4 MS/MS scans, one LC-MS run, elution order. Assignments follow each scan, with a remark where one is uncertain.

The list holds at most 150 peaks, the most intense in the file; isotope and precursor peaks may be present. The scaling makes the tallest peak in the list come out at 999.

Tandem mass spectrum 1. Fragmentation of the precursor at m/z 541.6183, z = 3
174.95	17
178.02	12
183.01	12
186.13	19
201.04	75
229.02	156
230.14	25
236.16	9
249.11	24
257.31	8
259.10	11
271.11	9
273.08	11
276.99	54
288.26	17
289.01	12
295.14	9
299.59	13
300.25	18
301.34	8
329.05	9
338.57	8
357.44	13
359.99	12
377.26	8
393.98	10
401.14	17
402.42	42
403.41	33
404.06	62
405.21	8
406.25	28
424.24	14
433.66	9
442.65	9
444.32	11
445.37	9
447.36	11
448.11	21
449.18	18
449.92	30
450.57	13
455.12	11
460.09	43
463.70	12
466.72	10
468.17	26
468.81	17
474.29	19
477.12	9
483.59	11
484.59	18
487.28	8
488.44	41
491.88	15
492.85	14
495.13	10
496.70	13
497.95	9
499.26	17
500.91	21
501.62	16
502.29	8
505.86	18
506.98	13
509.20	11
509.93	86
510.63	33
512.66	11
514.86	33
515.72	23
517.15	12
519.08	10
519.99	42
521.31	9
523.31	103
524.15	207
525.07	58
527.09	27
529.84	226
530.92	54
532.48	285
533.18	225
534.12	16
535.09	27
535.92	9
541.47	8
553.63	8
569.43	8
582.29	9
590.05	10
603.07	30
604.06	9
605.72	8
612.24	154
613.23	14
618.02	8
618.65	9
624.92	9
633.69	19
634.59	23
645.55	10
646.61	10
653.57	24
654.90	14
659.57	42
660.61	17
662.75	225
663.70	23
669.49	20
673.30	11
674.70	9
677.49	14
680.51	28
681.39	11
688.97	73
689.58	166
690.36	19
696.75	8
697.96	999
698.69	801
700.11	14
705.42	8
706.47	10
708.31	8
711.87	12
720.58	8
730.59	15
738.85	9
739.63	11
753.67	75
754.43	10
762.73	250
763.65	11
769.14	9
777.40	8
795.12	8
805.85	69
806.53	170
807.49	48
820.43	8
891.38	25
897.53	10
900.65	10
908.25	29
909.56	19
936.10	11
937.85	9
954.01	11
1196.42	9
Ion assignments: none made
Peptide candidates: no peptide assigned
Precursor neutral mass: 1621.833 Da

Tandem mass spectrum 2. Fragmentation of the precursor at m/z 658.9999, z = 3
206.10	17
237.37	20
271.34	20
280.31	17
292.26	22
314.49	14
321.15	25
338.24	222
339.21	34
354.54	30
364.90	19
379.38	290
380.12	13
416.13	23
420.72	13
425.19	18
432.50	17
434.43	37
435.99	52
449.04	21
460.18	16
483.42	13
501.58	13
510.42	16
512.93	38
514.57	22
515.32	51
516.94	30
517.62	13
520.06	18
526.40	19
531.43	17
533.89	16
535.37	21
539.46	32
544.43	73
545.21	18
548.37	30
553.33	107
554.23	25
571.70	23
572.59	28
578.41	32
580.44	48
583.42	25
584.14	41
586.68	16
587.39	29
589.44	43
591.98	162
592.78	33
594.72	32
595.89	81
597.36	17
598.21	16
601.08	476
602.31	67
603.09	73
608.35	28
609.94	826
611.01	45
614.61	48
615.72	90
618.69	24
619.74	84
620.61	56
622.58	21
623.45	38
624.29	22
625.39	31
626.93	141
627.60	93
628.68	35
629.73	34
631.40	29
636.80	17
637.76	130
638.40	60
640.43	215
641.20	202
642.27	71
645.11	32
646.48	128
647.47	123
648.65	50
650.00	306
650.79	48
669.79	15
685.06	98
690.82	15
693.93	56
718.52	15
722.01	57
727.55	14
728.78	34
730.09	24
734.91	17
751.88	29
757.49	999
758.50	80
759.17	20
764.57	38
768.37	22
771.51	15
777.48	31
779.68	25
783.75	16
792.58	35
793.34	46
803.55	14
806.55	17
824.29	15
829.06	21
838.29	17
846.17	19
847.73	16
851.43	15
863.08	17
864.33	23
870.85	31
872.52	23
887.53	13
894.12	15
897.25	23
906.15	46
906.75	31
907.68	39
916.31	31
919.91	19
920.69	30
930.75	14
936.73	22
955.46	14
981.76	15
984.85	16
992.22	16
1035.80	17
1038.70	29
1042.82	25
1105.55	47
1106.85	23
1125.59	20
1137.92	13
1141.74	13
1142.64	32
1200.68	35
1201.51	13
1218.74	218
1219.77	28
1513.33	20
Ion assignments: y6+ 589.44, y8+ 757.49, y8++ 379.38, y14++ 722.01, y16++ 829.06, y17++ 872.52, b11+ 1105.55, b12+ 1218.74, b12++ 609.94, b14++ 693.93, b5-H2O+ 416.13, b12-H2O++ 601.08, b14-H2O++ 685.06, b11++ or y16+++ 553.33, y8+ 13C 758.50, b12+ 13C 1219.77
Peptide candidates:
1) SGSSDVRQSSNLPAGSGQLK | 90%
PTMs: none
Mass error: +0.6 ppm
Cleavages seen: 6 of 19
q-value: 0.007
Precursor neutral mass: 1973.978 Da

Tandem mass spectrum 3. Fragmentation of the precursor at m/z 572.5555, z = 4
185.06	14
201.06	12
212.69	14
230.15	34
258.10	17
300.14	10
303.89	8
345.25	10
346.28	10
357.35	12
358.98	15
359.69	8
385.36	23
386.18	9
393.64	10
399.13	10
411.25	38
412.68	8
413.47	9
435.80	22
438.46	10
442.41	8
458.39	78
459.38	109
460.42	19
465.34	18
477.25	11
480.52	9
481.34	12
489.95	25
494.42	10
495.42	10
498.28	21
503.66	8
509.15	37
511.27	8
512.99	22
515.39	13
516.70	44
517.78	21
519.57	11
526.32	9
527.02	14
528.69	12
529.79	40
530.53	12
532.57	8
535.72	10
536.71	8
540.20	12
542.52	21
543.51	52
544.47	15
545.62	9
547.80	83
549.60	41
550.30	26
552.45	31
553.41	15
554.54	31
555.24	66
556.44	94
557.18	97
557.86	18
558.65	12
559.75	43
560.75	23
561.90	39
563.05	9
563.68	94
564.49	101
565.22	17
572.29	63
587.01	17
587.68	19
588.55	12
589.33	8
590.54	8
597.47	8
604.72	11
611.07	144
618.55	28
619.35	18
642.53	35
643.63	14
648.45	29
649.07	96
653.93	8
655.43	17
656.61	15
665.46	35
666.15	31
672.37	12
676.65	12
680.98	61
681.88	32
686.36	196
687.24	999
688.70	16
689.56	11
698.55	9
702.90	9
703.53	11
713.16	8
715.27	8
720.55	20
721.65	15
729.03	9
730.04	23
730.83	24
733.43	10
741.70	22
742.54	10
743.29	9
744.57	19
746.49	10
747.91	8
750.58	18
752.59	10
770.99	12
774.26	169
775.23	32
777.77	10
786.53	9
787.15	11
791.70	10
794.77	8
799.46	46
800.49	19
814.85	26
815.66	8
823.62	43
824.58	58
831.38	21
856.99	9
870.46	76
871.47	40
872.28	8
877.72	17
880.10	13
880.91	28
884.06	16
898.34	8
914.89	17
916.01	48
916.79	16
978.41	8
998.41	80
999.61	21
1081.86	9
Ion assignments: y8+ 831.38, y12++ 618.55, y13++ 687.24, y15++ 774.26, y16++ 823.62, y18+++ 611.07, b2+ 230.15
Peptide candidates:
1) TKDIALVSSHSAVM(ox)DKSTVGPK | 99%
PTMs: oxidation on M14
Mass error: +1.7 ppm
Cleavages seen: 7 of 21
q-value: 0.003
Precursor neutral mass: 2286.193 Da

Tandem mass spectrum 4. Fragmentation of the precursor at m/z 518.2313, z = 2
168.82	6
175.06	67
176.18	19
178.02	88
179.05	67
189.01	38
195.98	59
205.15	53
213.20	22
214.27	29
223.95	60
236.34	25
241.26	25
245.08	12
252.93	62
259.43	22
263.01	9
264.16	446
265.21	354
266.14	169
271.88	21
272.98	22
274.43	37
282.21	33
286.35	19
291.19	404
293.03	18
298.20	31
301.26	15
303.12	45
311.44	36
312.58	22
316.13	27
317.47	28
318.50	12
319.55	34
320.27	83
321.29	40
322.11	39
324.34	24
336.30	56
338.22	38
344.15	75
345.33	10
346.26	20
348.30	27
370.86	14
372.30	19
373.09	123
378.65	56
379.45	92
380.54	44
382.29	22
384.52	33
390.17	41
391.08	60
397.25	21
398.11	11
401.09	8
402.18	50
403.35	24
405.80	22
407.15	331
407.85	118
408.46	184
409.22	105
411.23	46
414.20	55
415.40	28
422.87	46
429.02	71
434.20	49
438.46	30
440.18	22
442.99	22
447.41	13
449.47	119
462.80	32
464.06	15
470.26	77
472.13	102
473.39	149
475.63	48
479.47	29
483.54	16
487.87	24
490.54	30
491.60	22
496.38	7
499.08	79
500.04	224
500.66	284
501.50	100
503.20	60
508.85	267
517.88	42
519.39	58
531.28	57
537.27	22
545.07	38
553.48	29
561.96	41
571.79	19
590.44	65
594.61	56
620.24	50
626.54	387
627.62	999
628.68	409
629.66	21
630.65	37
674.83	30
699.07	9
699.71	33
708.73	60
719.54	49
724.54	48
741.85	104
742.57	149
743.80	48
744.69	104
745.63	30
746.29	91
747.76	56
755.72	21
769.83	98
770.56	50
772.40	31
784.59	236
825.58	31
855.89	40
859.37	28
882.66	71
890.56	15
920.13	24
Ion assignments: none made
Peptide candidates: none found
Precursor neutral mass: 1034.448 Da

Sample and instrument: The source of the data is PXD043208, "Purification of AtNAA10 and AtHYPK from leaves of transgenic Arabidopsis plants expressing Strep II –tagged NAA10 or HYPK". This one is from Arabidopsis thaliana. Experimental condition: material: leaf; time: 6 weeks after germination; medium: soil, short-day; extract: Strep-Tactin XT affinity pull-down eluate. Enzyme used for proteolysis: trypsin. Acquisition: CID on Q Exactive HF. Fragments were measured at unit resolution, so match them within 0.5 m/z.